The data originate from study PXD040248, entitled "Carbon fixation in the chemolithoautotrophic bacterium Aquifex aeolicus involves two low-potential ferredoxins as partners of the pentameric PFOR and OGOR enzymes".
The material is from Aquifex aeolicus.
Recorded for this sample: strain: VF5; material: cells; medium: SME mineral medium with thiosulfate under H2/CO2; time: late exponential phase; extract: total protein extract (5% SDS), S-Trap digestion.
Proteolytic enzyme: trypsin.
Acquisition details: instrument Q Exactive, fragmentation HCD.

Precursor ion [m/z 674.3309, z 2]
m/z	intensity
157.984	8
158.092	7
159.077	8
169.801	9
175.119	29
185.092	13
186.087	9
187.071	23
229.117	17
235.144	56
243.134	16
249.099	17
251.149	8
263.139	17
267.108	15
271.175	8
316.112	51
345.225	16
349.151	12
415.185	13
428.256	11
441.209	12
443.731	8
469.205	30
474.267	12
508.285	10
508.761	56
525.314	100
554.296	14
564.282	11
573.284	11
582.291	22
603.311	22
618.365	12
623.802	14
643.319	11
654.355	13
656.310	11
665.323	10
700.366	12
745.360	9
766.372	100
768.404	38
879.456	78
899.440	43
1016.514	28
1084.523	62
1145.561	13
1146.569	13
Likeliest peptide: TTEHLYEELGR
Probability: 99%
PTMs: none | Molecular formula: C58H90N16O21 | Calculated mass: 1346.6466 Da | Precursor mass error: +0.4 ppm | Bonds covered: 9 of 10 | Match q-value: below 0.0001 | Species: Aquifex aeolicus | Order taken from the database: L9-G10
Interpreted peaks: 158.092 -> y1-NH3, 175.119 -> y1, 185.092 -> b2-H2O, 243.134 -> internal-EL, 249.099 -> internal-EH-H2O, 251.149 -> internal-HL, 267.108 -> internal-EH, 345.225 -> y3, 441.209 -> a4, 469.205 -> b4, 474.267 -> y4, 508.761 -> y8++, 554.296 -> a5, 564.282 -> b5-H2O, 573.284 -> y9++, 582.291 -> b5, 603.311 -> y5, 623.802 -> y10++, 665.323 -> p-H2O++, 745.360 -> b6, 766.372 -> y6, 879.456 -> y7, 1016.514 -> y8, 1145.561 -> y9, 1146.569 -> y9 13C